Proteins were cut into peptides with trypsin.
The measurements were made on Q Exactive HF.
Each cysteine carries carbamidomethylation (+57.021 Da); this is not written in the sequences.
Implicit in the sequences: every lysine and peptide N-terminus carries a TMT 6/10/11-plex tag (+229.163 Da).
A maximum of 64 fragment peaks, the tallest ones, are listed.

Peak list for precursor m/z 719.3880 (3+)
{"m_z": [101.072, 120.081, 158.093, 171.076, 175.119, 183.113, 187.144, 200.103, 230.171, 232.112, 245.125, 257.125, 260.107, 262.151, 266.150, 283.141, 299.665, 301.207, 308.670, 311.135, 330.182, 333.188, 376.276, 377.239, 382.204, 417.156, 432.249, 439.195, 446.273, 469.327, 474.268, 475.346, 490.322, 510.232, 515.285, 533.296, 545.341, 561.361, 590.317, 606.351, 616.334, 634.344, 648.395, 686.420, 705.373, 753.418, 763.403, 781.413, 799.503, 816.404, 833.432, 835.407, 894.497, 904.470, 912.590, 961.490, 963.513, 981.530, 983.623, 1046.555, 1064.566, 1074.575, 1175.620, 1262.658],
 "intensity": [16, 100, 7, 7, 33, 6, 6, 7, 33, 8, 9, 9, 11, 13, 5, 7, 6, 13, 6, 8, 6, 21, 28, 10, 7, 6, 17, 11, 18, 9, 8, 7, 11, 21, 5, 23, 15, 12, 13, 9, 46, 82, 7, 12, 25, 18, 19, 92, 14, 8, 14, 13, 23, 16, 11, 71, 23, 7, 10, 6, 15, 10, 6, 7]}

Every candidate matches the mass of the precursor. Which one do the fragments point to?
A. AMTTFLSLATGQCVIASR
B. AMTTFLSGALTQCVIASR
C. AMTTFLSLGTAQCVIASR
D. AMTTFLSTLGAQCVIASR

D
A count of matched b and y ions gives 16 for A, 16 for B, 17 for C and 19 for D.

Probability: 99%
Peak identities:
101.072  immonium Q
120.081  immonium F
158.093  y1-NH3
175.119  y1
200.103  internal-AQ
230.171  cleaved tag
232.112  internal-CV-CO
245.125  y2-NH3
257.125  internal-GAQ
260.107  internal-CV
262.151  y2
301.207  b1
333.188  y3
417.156  internal-GAQC
432.249  b2
446.273  y4
515.285  b3-H2O
533.296  b3
545.341  y5
606.351  a4
616.334  b4-H2O
634.344  b4
705.373  y6
753.418  a5
763.403  b5-H2O
781.413  b5
816.404  y7-NH3
833.432  y7
894.497  b6
904.470  y8
961.490  y9
963.513  b7-H2O
981.530  b7
1064.566  b8-H2O
1074.575  y10
1175.620  y11
1262.658  y12